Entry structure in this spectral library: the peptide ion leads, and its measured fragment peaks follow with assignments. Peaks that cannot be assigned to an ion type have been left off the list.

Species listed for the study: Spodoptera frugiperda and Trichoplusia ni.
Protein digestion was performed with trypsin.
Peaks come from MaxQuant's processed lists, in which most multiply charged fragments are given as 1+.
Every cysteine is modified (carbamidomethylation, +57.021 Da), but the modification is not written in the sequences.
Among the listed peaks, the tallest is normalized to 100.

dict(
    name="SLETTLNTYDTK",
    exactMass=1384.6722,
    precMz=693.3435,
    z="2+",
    data={129.103: (9, "y1-18"), 130.087: (4, "y1-17"), 136.076: (4, "imm Y"), 147.113: (8, "y1"), 173.129: (100, "a2"), 183.113: (1, "b2-18"), 185.092: (6, "TT-18 internal"), 187.144: (3, "TL-28 internal"), 200.140: (2, "LN-28 internal"), 201.124: (36, "b2"), 203.103: (3, "TT internal"), 213.087: (5, "ET-18 internal"), 215.139: (3, "TL internal"), 216.098: (5, "NT internal"), 228.135: (3, "LN internal"), 230.150: (3, "y2-18"), 231.098: (3, "ET internal"), 243.133: (2, "LE internal"), 248.161: (17, "y2"), 311.171: (1, "TLN-18 internal"), 312.154: (2, "b3-18"), 329.182: (3, "TLN internal"), 330.166: (4, "b3"), 345.175: (2, "y3-18"), 363.187: (9, "y3"), 380.145: (2, "TYD internal"), 494.187: (3, "NTYD internal"), 514.250: (2, "b5-18"), 526.251: (8, "y4"), 627.298: (9, "y5"), 723.329: (2, "y6-18"), 724.316: (5, "y6-17"), 741.341: (13, "y6"), 854.426: (9, "y7"), 955.474: (9, "y8"), 1038.507: (2, "y9-18"), 1056.521: (10, "y9"), 1167.554: (3, "y10-18"), 1185.565: (6, "y10")}
)
Reliability: near certain, 99%